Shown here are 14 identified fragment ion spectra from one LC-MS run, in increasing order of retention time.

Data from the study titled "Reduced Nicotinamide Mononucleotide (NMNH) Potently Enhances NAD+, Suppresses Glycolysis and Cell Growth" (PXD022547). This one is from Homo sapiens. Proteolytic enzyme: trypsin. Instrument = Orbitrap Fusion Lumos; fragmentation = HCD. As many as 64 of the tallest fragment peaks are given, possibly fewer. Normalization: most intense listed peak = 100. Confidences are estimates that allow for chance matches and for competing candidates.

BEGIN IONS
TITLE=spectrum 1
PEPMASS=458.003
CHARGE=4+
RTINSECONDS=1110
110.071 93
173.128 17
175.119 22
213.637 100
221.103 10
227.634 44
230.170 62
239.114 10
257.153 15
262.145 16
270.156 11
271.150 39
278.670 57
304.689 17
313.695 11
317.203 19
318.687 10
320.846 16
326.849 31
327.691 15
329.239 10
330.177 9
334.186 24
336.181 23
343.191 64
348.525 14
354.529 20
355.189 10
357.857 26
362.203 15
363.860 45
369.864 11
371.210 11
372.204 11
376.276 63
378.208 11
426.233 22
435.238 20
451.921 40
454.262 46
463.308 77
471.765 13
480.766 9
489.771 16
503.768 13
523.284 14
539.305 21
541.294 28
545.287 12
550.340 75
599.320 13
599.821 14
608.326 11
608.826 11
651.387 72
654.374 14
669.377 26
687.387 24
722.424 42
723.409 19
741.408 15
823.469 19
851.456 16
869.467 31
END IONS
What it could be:
  [TMT6plex]-SHSLSQHTATSSK[TMT6plex] | confident, 99%
Source protein: Nuclear pore complex protein Nup153 (NUP153, P49790); Precursor neutral mass: 1827.983 Da
Ions assigned: 110.071 -> imm H, 221.103 -> internal HT-H2O, 227.634 -> b2++, 230.170 -> whole tag, 239.114 -> internal HT, 262.145 -> b3-H2O++, 271.150 -> b3++, 317.203 -> b1, 318.687 -> b4-H2O++, 320.846 -> y7+++, 327.691 -> b4++, 336.181 -> b7+++, 362.203 -> b5-H2O++, 369.864 -> b8+++, 371.210 -> b5++, 376.276 -> y1, 426.233 -> b6-H2O++, 435.238 -> b6++, 454.262 -> b2, 463.308 -> y2, 471.765 -> y7-H2O++, 480.766 -> y7++, 503.768 -> b7++, 523.284 -> b3-H2O, 541.294 -> b3, 545.287 -> b8-H2O++, 550.340 -> y3, 651.387 -> y4, 654.374 -> b4, 722.424 -> y5, 741.408 -> b5, 823.469 -> y6, 851.456 -> b6-H2O, 869.467 -> b6

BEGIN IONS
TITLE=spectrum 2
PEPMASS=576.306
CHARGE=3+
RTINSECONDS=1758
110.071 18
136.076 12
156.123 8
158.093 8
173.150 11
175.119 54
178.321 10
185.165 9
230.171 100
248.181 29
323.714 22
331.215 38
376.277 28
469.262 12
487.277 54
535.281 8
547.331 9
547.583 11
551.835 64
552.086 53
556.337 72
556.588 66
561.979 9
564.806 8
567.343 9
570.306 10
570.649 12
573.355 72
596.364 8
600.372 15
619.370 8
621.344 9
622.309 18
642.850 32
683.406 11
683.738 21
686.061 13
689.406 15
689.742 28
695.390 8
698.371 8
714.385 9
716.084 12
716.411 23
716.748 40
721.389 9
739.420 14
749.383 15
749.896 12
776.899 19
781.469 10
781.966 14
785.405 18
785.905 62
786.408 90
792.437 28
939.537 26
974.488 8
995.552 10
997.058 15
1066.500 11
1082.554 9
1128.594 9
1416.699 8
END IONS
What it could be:
  [TMT6plex]-SMSSVTEDK[TMT6plex]ER | fairly confident, 90%
Source protein: Krev interaction trapped protein 1 (KRIT1, O00522); Precursor neutral mass: 1725.896 Da
Ions assigned: 158.093 -> y1-NH3, 175.119 -> y1, 230.171 -> whole tag, 331.215 -> y3++, 535.281 -> b3, 570.306 -> prec-H2O+++, 622.309 -> b4, 721.389 -> b5, 776.899 -> b10++, 1066.500 -> b8

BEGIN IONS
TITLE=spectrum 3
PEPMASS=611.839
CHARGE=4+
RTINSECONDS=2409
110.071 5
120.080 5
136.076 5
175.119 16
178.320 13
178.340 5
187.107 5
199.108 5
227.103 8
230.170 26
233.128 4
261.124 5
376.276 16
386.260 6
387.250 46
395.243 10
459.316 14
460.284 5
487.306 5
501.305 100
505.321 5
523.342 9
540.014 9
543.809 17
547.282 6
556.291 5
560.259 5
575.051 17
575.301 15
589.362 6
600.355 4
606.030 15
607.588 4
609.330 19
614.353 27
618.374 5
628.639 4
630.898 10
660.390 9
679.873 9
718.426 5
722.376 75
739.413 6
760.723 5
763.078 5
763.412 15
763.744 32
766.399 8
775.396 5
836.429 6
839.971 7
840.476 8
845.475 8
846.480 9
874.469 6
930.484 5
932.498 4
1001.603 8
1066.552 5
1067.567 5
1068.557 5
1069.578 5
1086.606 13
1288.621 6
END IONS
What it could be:
  [TMT6plex]-K[TMT6plex]ADLDPEMPAEGK[TMT6plex]AER | fairly confident, 90%
Source protein: Protein FAM83D (FAM83D, Q9H4H8); Precursor neutral mass: 2443.327 Da
Ions assigned: 175.119 -> y1, 199.108 -> internal PE-CO, 227.103 -> internal PE, 230.170 -> whole tag, 387.250 -> b3++, 395.243 -> y5++, 501.305 -> b5++, 543.809 -> y8++, 607.588 -> prec-NH3++++, 609.330 -> y9++, 614.353 -> b7++, 679.873 -> b8++, 722.376 -> y11++, 836.429 -> y13++, 1001.603 -> b5, 1069.578 -> y8-NH3, 1086.606 -> y8

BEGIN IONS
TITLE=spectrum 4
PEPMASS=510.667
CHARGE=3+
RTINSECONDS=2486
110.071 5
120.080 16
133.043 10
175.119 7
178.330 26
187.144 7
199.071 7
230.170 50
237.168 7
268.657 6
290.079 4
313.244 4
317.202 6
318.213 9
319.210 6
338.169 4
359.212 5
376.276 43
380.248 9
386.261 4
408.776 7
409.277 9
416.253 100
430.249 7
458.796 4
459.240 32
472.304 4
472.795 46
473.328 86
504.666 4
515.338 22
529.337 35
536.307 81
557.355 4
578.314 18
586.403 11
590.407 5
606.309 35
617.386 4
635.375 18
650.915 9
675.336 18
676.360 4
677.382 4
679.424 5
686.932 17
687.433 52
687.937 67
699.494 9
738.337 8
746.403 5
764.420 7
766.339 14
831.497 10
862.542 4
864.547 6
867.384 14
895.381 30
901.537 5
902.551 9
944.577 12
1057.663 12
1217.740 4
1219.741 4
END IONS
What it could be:
  [TMT6plex]-EEK[TMT6plex]VLPK[TMT6plex] | fairly confident, 85%
  none of these | doubtful, 15%
Source protein: Dynein regulatory complex subunit 7 (DRC7, Q8IY82); Precursor neutral mass: 1528.979 Da
Ions assigned: 230.170 -> whole tag, 237.168 -> y2++, 359.212 -> b1, 376.276 -> y1, 472.795 -> b4++, 473.328 -> y2, 504.666 -> prec-H2O+++, 529.337 -> b5++, 944.577 -> b4, 1057.663 -> b5

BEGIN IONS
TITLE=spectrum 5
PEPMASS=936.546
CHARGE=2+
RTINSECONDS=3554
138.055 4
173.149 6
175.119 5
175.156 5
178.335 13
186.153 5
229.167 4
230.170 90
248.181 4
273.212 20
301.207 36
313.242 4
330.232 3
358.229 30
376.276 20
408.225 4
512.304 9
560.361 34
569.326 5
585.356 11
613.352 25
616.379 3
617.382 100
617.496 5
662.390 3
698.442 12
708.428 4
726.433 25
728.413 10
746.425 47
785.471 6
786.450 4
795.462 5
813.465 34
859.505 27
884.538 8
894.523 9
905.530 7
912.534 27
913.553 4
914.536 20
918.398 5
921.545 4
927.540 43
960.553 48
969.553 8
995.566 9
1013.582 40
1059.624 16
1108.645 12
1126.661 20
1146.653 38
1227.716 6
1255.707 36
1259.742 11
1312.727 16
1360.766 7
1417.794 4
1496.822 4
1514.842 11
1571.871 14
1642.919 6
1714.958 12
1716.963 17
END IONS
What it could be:
  [TMT6plex]-AGPGTLSVTIEGPSK[TMT6plex] | confident, 99%
Source protein: Filamin-B (FLNB, O75369); Precursor neutral mass: 1871.077 Da
Ions assigned: 230.170 -> whole tag, 273.212 -> a1, 301.207 -> b1, 330.232 -> a2, 358.229 -> b2, 376.276 -> y1, 512.304 -> b4, 560.361 -> y3, 585.356 -> a5, 613.352 -> b5, 617.382 -> y4, 698.442 -> a6, 708.428 -> b6-H2O, 726.433 -> b6, 728.413 -> y5-H2O, 746.425 -> y5, 785.471 -> a7, 786.450 -> y14++, 795.462 -> b7-H2O, 813.465 -> b7, 859.505 -> y6, 884.538 -> a8, 894.523 -> b8-H2O, 912.534 -> b8, 927.540 -> prec-H2O++, 960.553 -> y7, 995.566 -> b9-H2O, 1013.582 -> b9, 1059.624 -> y8, 1108.645 -> b10-H2O, 1126.661 -> b10, 1146.653 -> y9, 1227.716 -> a11, 1255.707 -> b11, 1259.742 -> y10, 1312.727 -> b12, 1417.794 -> y12, 1496.822 -> b14, 1514.842 -> y13, 1571.871 -> y14

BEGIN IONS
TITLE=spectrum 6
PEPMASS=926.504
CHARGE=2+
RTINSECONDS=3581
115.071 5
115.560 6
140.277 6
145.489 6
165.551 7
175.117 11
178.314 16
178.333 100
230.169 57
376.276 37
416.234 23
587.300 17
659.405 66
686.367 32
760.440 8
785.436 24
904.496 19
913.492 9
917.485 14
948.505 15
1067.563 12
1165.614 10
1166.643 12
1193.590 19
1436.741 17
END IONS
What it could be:
  [TMT6plex]-ADGGGVVYSGTPWK[TMT6plex] | confident, 99%
Source protein: Terminal nucleotidyltransferase 4B (TENT4B, Q8NDF8); Precursor neutral mass: 1850.993 Da
Ions assigned: 230.169 -> whole tag, 376.276 -> y1, 416.234 -> b2, 587.300 -> b5, 659.405 -> y3, 686.367 -> b6, 785.436 -> b7, 904.496 -> y6, 917.485 -> prec-H2O++, 948.505 -> b8, 1067.563 -> y7, 1166.643 -> y8, 1193.590 -> b11

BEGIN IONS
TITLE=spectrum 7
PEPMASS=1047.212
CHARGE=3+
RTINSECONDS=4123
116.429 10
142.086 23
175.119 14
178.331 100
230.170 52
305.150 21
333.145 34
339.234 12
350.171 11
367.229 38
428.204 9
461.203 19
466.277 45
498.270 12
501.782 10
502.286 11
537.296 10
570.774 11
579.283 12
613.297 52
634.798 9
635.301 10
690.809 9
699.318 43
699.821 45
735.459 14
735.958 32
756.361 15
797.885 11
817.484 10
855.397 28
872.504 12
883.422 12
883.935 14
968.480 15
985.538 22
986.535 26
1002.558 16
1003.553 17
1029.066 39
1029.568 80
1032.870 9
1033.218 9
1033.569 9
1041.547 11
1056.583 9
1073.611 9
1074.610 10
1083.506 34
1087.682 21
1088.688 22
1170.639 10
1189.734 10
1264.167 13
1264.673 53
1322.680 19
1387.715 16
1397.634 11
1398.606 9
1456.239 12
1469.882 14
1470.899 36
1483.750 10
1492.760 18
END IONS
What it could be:
  [TMT6plex]-HMDGGQIDGQEITATAVLAPWPRPPPR | confident, 99%
Source protein: RNA-binding protein with serine-rich domain 1 (RNPS1, Q15287); Precursor neutral mass: 3138.614 Da
Ions assigned: 175.119 -> y1, 230.170 -> whole tag, 339.234 -> a1, 367.229 -> b1, 428.204 -> b6++, 466.277 -> y4, 498.270 -> b2, 501.782 -> y8++, 502.286 -> y8++ isotope, 537.296 -> y9++, 570.774 -> b9++, 613.297 -> b3, 634.798 -> b10++, 635.301 -> b10++ isotope, 690.809 -> b11-NH3++, 699.318 -> b11++, 699.821 -> b11++ isotope, 855.397 -> b6, 883.422 -> b15-H2O++, 968.480 -> b7, 985.538 -> y8-NH3, 986.535 -> y8-NH3 isotope, 1002.558 -> y8, 1003.553 -> y8 isotope, 1029.066 -> y19++, 1029.568 -> y19++ isotope, 1041.547 -> prec-NH3+++, 1056.583 -> y9-NH3, 1073.611 -> y9, 1074.610 -> y9 isotope, 1083.506 -> b8, 1264.167 -> y24++, 1397.634 -> b11

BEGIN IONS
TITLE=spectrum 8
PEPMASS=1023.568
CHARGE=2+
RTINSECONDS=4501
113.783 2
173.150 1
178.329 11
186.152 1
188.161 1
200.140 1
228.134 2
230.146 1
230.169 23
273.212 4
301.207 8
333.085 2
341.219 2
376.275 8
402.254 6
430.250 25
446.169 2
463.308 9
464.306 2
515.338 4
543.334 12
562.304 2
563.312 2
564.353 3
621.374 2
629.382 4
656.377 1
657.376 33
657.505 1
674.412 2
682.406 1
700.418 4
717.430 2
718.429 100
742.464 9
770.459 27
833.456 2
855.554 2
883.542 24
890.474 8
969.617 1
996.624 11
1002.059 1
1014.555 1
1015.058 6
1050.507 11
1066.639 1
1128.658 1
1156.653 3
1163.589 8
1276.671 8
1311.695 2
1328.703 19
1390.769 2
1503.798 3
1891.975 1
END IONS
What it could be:
  [TMT6plex]-AEINILLC[Carbamidomethyl]GDPGTSK[TMT6plex] | confident, 99%
Source protein: DNA replication licensing factor MCM4 (MCM4, P33991); Precursor neutral mass: 2045.121 Da
Ions assigned: 200.140 -> internal IN-CO, 228.134 -> internal IN, 230.169 -> whole tag, 273.212 -> a1, 301.207 -> b1, 333.085 -> internal C[Carbamidomethyl]GD, 341.219 -> internal INI, 376.275 -> y1, 402.254 -> a2, 430.250 -> b2, 446.169 -> internal LC[Carbamidomethyl]GD, 463.308 -> y2, 515.338 -> a3, 543.334 -> b3, 564.353 -> y3, 621.374 -> y4, 629.382 -> a4, 657.376 -> b4, 700.418 -> y5-H2O, 718.429 -> y5, 742.464 -> a5, 770.459 -> b5, 833.456 -> y6, 855.554 -> a6, 883.542 -> b6, 890.474 -> y7, 996.624 -> b7, 1014.555 -> prec-H2O++, 1015.058 -> prec-NH3++, 1050.507 -> y8, 1128.658 -> a8, 1156.653 -> b8, 1163.589 -> y9, 1276.671 -> y10, 1328.703 -> b10, 1503.798 -> y12

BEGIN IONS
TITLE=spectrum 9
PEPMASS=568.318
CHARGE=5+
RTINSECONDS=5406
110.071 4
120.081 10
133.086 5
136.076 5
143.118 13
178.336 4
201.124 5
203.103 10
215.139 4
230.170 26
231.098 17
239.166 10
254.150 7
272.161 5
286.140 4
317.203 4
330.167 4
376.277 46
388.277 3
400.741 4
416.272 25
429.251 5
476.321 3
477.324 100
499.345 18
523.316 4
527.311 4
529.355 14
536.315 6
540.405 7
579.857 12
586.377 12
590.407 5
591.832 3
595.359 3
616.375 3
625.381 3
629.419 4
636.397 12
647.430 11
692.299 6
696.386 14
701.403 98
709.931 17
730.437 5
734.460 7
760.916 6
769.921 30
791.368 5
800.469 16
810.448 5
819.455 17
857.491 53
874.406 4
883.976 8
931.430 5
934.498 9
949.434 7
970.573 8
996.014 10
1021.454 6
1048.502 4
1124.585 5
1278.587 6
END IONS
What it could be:
  [TMT6plex]-SVLGDVGITEVFSDRADLSGITK[TMT6plex] | confident, 99%
Source protein: Alpha-1-antiproteinase (SERPINA1, P34955); Precursor neutral mass: 2836.554 Da
Ions assigned: 120.081 -> imm F, 201.124 -> internal LS, 203.103 -> internal TE-CO, 215.139 -> internal IT, 230.170 -> whole tag, 231.098 -> internal TE, 239.166 -> y2++, 254.150 -> internal GIT-H2O, 272.161 -> internal GIT, 286.140 -> internal LGD, 317.203 -> b1, 330.167 -> internal TEV, 376.277 -> y1, 388.277 -> a2, 416.272 -> b2, 477.324 -> y2, 529.355 -> b3, 586.377 -> b4, 590.407 -> y3, 595.359 -> y9++, 629.419 -> y4-H2O, 647.430 -> y4, 696.386 -> y11++, 701.403 -> b5, 734.460 -> y5, 760.916 -> y12-H2O++, 769.921 -> y12++, 800.469 -> b6, 810.448 -> y13-H2O++, 819.455 -> y13++, 857.491 -> b7, 883.976 -> y14++, 934.498 -> y15++, 970.573 -> b8, 996.014 -> b17++, 1124.585 -> b20++

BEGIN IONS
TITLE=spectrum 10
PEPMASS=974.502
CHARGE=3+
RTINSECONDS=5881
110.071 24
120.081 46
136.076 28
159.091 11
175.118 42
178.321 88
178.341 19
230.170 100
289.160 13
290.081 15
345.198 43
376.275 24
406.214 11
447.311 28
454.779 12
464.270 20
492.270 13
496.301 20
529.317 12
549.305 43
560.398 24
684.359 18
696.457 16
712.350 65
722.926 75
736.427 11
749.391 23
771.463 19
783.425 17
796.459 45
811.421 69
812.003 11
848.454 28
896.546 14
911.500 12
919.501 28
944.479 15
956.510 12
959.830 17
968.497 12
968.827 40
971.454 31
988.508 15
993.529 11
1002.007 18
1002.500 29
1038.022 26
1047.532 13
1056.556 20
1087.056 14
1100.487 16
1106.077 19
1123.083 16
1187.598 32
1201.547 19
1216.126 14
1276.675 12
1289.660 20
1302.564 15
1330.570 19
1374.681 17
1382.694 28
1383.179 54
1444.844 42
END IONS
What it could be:
  [TMT6plex]-DFGYVC[Carbamidomethyl]ETEFPAK[TMT6plex]AVAEFLNR | confident, 99%
Source protein: Transcription factor AP-2-alpha (TFAP2A, P05549); Precursor neutral mass: 2920.484 Da
Ions assigned: 120.081 -> imm F, 136.076 -> imm Y, 175.118 -> y1, 230.170 -> whole tag, 289.160 -> y2, 290.081 -> internal C[Carbamidomethyl]E, 345.198 -> b1, 464.270 -> a2, 492.270 -> b2, 549.305 -> y4, 696.457 -> internal PAK[TMT6plex]AV, 712.350 -> b4, 722.926 -> y11++, 749.391 -> y6, 783.425 -> a5, 796.459 -> y12++, 811.421 -> b5, 848.454 -> y7, 911.500 -> y14++, 919.501 -> y8, 968.497 -> prec-H2O+++, 968.827 -> prec-NH3+++, 971.454 -> b6, 1002.007 -> b13++, 1047.532 -> y16-NH3++, 1087.056 -> b15++, 1100.487 -> b7, 1201.547 -> b8, 1330.570 -> b9, 1444.844 -> y11

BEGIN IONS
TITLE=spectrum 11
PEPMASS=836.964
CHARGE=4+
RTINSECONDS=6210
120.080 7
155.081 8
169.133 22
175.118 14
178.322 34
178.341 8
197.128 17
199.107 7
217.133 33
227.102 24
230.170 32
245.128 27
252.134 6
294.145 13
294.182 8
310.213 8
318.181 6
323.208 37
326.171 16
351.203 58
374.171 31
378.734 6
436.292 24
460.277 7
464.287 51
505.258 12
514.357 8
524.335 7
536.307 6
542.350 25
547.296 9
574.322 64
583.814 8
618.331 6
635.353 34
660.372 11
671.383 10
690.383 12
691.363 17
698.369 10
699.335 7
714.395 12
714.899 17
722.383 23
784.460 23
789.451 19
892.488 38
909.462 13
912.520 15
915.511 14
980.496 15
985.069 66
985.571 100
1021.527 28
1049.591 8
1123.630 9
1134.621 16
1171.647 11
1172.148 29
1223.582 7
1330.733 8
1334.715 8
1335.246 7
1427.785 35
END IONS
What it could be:
  [Acetyl]-ATPGPVIPEVPFEPSK[TMT6plex]PPVIEGLSPTVYR | fairly confident, 90%
Source protein: HIG1 domain family member 2A, mitochondrial (HIGD2A, Q9BW72); Precursor neutral mass: 3343.827 Da
Ions assigned: 120.080 -> imm F, 175.118 -> y1, 230.170 -> whole tag, 252.134 -> internal PGP, 294.145 -> b3-H2O, 294.182 -> internal PPV, 310.213 -> internal PVI, 318.181 -> y5++, 326.171 -> internal PEV, 351.203 -> internal PGPV, 374.171 -> internal PFE, 464.287 -> internal PGPVI, 536.307 -> internal PVIPE, 542.350 -> internal PSK[TMT6plex], 547.296 -> b6-H2O, 618.331 -> y5-NH3, 635.353 -> y5, 660.372 -> b7-H2O, 699.335 -> internal PEVPFE, 714.395 -> y13++, 714.899 -> y13++ isotope, 722.383 -> y6, 892.488 -> y8, 915.511 -> internal PFEPSK[TMT6plex], 985.069 -> y16++, 985.571 -> y16++ isotope, 1021.527 -> y9, 1049.591 -> y17++, 1134.621 -> y10, 1171.647 -> y19++, 1330.733 -> y12, 1427.785 -> y13

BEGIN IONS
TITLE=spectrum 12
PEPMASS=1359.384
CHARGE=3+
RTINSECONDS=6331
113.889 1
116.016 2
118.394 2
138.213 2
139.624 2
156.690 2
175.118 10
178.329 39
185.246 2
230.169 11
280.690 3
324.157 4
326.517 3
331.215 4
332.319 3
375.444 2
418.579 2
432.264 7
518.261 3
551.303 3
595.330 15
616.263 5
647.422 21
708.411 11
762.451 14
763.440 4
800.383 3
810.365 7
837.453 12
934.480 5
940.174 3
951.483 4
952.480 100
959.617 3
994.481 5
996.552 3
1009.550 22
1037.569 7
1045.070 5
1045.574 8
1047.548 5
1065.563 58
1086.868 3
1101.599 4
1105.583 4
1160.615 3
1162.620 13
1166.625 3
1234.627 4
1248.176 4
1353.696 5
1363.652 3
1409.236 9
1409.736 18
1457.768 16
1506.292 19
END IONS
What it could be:
  [TMT6plex]-TTYLEDLPPPPEYELAPSK[TMT6plex]LEEEVDDVFLIR | confident, 99%
Source protein: G-rich sequence factor 1 (GRSF1, Q12849); Precursor neutral mass: 4075.130 Da
Ions assigned: 175.118 -> y1, 230.169 -> whole tag, 324.157 -> internal PPE, 331.215 -> b1, 432.264 -> b2, 518.261 -> internal PPPPE, 595.330 -> b3, 616.263 -> internal PPEYE, 647.422 -> y5, 708.411 -> b4, 762.451 -> y6, 837.453 -> b5, 952.480 -> b6, 1009.550 -> y15++, 1037.569 -> a7, 1045.070 -> y16++, 1045.574 -> y16++ isotope, 1047.548 -> b7-H2O, 1065.563 -> b7, 1105.583 -> y9, 1162.620 -> b8, 1234.627 -> y10, 1353.696 -> prec-NH3+++, 1409.236 -> y22++, 1409.736 -> y22++ isotope, 1457.768 -> y23++, 1506.292 -> y24++

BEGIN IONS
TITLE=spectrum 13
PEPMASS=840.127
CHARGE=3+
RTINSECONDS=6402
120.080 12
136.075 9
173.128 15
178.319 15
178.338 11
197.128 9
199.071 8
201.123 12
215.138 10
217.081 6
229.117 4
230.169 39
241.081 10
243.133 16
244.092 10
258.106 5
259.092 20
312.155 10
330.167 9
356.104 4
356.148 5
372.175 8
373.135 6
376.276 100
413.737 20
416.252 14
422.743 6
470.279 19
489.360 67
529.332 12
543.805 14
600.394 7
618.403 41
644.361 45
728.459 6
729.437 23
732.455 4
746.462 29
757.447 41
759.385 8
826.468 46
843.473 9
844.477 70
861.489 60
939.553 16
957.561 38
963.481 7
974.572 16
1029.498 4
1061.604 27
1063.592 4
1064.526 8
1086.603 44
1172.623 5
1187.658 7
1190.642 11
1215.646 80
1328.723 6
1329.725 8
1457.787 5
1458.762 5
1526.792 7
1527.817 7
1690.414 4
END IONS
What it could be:
  [TMT6plex]-WIDISLEEIESIDQEIK[TMT6plex] | confident, 99%
Precursor neutral mass: 2517.359 Da
Ions assigned: 173.128 -> internal IS-CO, 199.071 -> internal ES-H2O, 201.123 -> internal IS, 215.138 -> internal LE-CO, 217.081 -> internal ES, 229.117 -> internal ID, 230.169 -> whole tag, 241.081 -> internal EE-H2O, 243.133 -> internal LE, 244.092 -> internal DQ, 258.106 -> internal QE, 259.092 -> internal EE, 312.155 -> internal SLE-H2O, 330.167 -> internal SLE, 372.175 -> internal LEE, 373.135 -> internal DQE, 376.276 -> y1, 416.252 -> b1, 489.360 -> y2, 529.332 -> b2, 600.394 -> y3-H2O, 618.403 -> y3, 644.361 -> b3, 729.437 -> y4-NH3, 746.462 -> y4, 757.447 -> b4, 826.468 -> b5-H2O, 843.473 -> y5-H2O, 844.477 -> b5, 861.489 -> y5, 939.553 -> b6-H2O, 957.561 -> b6, 974.572 -> y6, 1061.604 -> y7, 1086.603 -> b7, 1187.658 -> a8, 1190.642 -> y8, 1215.646 -> b8, 1328.723 -> b9, 1329.725 -> b9 isotope, 1526.792 -> b11-H2O

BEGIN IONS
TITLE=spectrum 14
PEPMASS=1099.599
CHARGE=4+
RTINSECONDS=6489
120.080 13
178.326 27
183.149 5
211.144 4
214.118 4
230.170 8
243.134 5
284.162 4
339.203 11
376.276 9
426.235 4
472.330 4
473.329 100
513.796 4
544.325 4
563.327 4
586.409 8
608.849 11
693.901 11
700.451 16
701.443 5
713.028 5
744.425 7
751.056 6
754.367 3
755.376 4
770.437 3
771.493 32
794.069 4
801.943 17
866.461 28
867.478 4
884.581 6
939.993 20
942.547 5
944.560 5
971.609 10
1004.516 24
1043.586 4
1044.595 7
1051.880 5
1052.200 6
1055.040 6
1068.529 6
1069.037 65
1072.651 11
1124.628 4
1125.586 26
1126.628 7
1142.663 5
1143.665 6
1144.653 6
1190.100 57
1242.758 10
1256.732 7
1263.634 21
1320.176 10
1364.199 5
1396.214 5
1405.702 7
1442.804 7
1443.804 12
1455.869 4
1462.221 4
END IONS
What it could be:
  [TMT6plex]-SNEGK[TMT6plex]LEGLTDEFEELEFLSTINVGLTSIANLPK[TMT6plex] | confident, 99%
Source protein: Acidic leucine-rich nuclear phosphoprotein 32 family member A (ANP32A, P39687); Precursor neutral mass: 4394.367 Da
Ions assigned: 120.080 -> imm F, 183.149 -> internal LP-CO, 211.144 -> internal LP, 214.118 -> internal NV, 230.170 -> whole tag, 243.134 -> internal LE, 376.276 -> y1, 473.329 -> y2, 544.325 -> b6++, 586.409 -> y3, 608.849 -> b7++, 693.901 -> b9++, 700.451 -> y4, 744.425 -> b10++, 771.493 -> y5, 801.943 -> b11++, 866.461 -> b12++, 884.581 -> y6, 939.993 -> b13++, 971.609 -> y7, 1004.516 -> b14++, 1069.037 -> b15++, 1072.651 -> y8, 1125.586 -> b16++, 1190.100 -> b17++, 1242.758 -> y10, 1263.634 -> b18++, 1320.176 -> b19++, 1405.702 -> b21-NH3++, 1455.869 -> y12